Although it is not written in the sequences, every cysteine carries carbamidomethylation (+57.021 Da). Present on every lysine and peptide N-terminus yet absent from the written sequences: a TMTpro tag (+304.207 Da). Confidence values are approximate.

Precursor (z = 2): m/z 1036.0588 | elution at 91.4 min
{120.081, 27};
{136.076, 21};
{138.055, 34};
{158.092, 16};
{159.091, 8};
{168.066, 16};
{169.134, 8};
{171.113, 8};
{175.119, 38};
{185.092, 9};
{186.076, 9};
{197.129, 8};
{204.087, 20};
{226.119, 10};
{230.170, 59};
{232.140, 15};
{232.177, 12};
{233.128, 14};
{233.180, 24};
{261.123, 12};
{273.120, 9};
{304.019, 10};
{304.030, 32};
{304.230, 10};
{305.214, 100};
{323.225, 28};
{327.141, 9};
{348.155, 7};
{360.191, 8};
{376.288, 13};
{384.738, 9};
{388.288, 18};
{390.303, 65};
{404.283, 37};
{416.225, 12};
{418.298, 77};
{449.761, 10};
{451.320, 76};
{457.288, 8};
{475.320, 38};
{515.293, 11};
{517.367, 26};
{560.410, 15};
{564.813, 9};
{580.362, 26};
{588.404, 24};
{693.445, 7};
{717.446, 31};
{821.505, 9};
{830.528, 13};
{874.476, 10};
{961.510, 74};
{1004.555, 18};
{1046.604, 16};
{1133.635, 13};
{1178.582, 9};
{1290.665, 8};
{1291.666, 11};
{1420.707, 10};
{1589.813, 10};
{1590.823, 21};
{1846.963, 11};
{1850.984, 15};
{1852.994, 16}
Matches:
1. IGIELTDSPYVVASM(ox)R, probability 99%
Modifications: oxidation on M15
Elemental formula: C85[13C]7H152N20[15N]2O29S
Precursor error: +1.9 ppm
Explained intensity: 46%
Bonds covered: 8 of 15
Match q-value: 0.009
From protein: Phosphoenolpyruvate carboxykinase, cytosolic [GTP] (Pck1, P07379)
Location: 156-171
Organism: Rattus norvegicus
Precursor neutral mass: 2070.103 Da
Peak labels:
{120.081, 27} none;
{136.076, 21} Imm-Y;
{138.055, 34} none;
{158.092, 16} y1-NH3;
{159.091, 8} none;
{168.066, 16} none;
{169.134, 8} none;
{171.113, 8} none;
{175.119, 38} y1;
{185.092, 9} none;
{186.076, 9} none;
{197.129, 8} none;
{204.087, 20} none;
{226.119, 10} none;
{230.170, 59} none;
{232.140, 15} none;
{232.177, 12} none;
{233.128, 14} none;
{233.180, 24} none;
{261.123, 12} none;
{273.120, 9} none;
{304.019, 10} none;
{304.030, 32} none;
{304.230, 10} none;
{305.214, 100} cleaved tag;
{323.225, 28} none;
{327.141, 9} none;
{348.155, 7} int SPY;
{360.191, 8} int PYV;
{376.288, 13} none;
{384.738, 9} none;
{388.288, 18} none;
{390.303, 65} a1;
{404.283, 37} none;
{416.225, 12} y4-CH4SO;
{418.298, 77} b1;
{449.761, 10} none;
{451.320, 76} none;
{457.288, 8} none;
{475.320, 38} b2;
{515.293, 11} y5-CH4SO;
{517.367, 26} none;
{560.410, 15} a3;
{564.813, 9} none;
{580.362, 26} none;
{588.404, 24} b3;
{693.445, 7} none;
{717.446, 31} b4;
{821.505, 9} none;
{830.528, 13} b5;
{874.476, 10} y8-CH4SO;
{961.510, 74} y9-CH4SO;
{1004.555, 18} none;
{1046.604, 16} b7;
{1133.635, 13} b8;
{1178.582, 9} none;
{1290.665, 8} y12-CH4SO;
{1291.666, 11} y12-CH4SO M+1;
{1420.707, 10} none;
{1589.813, 10} y15-CH4SO;
{1590.823, 21} none;
{1846.963, 11} none;
{1850.984, 15} none;
{1852.994, 16} none

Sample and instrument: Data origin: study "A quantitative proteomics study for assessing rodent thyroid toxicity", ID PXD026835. The sample was taken from Rattus norvegicus. Sample details: strain: Wistar (RjHan:WI), male; material: liver; fraction: 2. Proteolysis: trypsin. MS/MS on Q Exactive HF, fragmentation by HCD.